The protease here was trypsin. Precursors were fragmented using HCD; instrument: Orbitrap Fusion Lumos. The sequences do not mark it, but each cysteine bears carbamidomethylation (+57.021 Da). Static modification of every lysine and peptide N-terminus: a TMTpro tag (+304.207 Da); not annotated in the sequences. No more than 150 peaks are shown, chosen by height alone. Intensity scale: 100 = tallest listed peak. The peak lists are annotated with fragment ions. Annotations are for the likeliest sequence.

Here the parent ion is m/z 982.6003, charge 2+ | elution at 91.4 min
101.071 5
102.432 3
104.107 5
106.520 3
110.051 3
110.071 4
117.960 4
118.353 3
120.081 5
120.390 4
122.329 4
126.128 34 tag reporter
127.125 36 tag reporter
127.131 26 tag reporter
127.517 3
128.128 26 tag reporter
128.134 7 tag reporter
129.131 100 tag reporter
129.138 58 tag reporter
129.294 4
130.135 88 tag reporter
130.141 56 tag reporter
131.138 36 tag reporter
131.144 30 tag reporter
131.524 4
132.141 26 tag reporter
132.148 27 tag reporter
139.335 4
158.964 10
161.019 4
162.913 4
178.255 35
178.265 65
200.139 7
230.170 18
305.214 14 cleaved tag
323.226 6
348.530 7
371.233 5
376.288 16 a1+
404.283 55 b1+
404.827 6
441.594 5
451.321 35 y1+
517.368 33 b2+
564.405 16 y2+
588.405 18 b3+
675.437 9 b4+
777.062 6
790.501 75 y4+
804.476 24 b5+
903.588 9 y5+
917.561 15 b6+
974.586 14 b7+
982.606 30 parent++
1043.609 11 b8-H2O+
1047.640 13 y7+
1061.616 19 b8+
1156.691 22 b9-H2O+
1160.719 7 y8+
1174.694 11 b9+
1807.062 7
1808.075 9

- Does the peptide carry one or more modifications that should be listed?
  The answer is no.

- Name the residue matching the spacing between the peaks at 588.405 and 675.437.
  The spacing comes out at 87.032. That corresponds to serine (S), residue mass 87.032.

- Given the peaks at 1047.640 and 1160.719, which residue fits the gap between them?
  A gap of 113.079 fits leucine or isoleucine (L/I), residue mass 113.084.

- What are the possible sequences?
  VIASELGSLPELK
Reliability: 99%

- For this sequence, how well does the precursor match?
  Using the theoretical m/z of 982.5998, one obtains an error of +0.5 ppm.